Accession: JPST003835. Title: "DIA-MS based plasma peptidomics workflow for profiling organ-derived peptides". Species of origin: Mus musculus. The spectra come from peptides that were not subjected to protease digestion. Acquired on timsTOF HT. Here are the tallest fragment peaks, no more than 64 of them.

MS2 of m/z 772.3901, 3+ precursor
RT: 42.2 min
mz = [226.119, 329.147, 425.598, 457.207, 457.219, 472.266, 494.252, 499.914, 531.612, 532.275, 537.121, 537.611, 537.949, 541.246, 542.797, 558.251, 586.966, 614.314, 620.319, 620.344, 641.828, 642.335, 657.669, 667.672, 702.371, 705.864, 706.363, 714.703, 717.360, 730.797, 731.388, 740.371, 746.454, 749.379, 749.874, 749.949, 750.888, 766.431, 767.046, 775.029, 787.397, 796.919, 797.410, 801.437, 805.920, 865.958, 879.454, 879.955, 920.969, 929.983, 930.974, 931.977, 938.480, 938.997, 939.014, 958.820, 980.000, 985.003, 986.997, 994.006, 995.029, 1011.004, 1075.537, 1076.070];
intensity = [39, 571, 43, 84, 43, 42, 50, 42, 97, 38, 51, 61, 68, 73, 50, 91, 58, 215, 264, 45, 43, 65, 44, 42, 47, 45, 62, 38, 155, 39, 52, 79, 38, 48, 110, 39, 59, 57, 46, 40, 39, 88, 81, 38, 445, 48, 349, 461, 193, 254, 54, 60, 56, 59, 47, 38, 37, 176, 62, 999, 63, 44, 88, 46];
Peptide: ALVKRQADGPDMQSLFTQYF, probability 90%
Chemical formula: C104H159N27O31S
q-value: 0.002
Species: Mus musculus
Neutral mass: 2314.148 Da
Stretches of unproven order: A1-M12
Assigned peaks: 329.147 (y2) | 457.207 (y3) | 558.251 (y4) | 641.828 (b12++) | 642.335 (b12++ M+1) | 705.864 (b13++) | 706.363 (b13++ M+1) | 740.371 (b14-H2O++) | 749.379 (b14++) | 796.919 (b15-H2O++) | 797.410 (b15-NH3++) | 805.920 (b15++) | 879.454 (b16++) | 879.955 (b16++ M+1) | 920.969 (b17-H2O++) | 929.983 (b17++) | 985.003 (b18-H2O++) | 994.006 (b18++) | 1075.537 (b19++)